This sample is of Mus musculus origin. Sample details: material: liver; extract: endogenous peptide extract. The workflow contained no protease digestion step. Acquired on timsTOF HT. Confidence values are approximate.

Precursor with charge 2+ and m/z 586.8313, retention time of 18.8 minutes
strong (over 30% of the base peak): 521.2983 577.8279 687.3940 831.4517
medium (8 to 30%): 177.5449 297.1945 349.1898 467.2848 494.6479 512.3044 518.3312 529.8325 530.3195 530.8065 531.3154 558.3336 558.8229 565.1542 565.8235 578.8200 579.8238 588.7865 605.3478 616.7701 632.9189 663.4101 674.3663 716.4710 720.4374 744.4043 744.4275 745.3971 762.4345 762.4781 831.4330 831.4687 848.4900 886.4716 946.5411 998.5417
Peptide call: GGPLSGPYRLR
How sure: 0.60
Peak assignments: 521.2983 is y9-NH3++, 577.8279 is precursor-H2O++, 687.3940 is y5-NH3, 744.4043 is y6-NH3, 831.4517 is y7-NH3, 848.4900 is y7, 998.5417 is b10